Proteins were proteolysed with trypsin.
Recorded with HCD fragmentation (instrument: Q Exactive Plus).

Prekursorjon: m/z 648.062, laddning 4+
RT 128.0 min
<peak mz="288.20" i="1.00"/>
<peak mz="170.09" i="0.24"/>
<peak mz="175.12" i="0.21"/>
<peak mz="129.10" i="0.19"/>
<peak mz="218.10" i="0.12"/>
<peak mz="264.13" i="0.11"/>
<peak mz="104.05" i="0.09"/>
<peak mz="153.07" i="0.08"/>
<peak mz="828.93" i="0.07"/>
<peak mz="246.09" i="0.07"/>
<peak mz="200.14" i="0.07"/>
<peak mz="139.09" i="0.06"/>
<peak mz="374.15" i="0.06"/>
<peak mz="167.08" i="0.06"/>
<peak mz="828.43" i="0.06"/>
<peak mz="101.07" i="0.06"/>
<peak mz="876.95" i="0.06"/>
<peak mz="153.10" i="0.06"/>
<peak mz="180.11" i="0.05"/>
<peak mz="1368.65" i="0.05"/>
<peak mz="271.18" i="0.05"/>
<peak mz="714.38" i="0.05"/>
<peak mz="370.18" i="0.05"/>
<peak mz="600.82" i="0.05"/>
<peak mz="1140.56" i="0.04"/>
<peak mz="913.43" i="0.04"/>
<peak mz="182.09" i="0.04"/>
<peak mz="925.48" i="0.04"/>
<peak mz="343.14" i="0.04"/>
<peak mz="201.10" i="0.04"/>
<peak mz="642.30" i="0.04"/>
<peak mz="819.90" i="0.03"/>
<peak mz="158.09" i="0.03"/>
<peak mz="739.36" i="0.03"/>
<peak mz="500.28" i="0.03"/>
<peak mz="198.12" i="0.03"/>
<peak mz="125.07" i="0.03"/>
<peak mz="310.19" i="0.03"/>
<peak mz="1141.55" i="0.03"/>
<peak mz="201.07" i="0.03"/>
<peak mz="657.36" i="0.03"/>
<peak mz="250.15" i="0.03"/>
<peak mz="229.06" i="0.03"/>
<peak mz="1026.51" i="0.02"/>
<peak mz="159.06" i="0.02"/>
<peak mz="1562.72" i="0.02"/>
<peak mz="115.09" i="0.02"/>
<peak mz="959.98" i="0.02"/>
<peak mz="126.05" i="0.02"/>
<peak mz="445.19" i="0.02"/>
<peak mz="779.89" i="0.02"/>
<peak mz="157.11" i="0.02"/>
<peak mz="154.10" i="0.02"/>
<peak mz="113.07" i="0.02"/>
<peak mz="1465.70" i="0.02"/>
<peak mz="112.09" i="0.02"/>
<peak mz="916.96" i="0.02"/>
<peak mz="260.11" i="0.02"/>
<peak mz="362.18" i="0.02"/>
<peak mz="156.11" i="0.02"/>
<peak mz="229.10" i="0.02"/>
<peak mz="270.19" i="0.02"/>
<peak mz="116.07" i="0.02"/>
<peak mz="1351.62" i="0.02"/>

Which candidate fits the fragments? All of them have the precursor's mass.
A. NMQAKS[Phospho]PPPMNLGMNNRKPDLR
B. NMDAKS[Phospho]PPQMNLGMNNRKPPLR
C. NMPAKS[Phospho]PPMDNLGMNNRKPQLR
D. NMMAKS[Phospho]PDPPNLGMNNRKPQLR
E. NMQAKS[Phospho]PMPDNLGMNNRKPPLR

Candidate A: NMQAKS[Phospho]PPPMNLGMNNRKPDLR. For the b and y ions, the match counts are 14 for A, 3 for B, 4 for C, 3 for D and 8 for E.

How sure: 99%
Matched peaks:
| m/z | ion |
|---|---|
| 175.12 | y1+ |
| 288.20 | y2+ |
| 500.28 | y4+ |
| 600.82 | y10++ |
| 657.36 | y11++ |
| 714.38 | y12++ |
| 779.89 | y13++ |
| 828.43 | y14++ |
| 876.95 | y15++ |
| 925.48 | y16++ |
| 739.36 | y19+++ |
| 246.09 | b2+ |
| 374.15 | b3+ |
| 445.19 | b4+ |
| 157.11 | y1-H2O+ |
| 158.09 | y1-NH3+ |
| 270.19 | y2-H2O+ |
| 271.18 | y2-NH3+ |
| 819.90 | y14-NH3++ |
| 916.96 | y16-NH3++ |
| 959.98 | y17-H3PO4++ |
| 229.06 | b2-NH3+ |
| 642.30 | b6-H3PO4+ |
| 370.18 | b7-H3PO4++ |
| 218.10 | a2+ |
| 200.14 | internal-AK |
| 201.10 | internal-PM-CO |
| 229.10 | internal-PM |
| 260.11 | internal-MQ |
| 343.14 | internal-PMN |
| 101.07 | imm(Q) |
| 104.05 | imm(M) |
| 112.09 | imm(R-NH3) |
| 828.93 | y14++ isotope |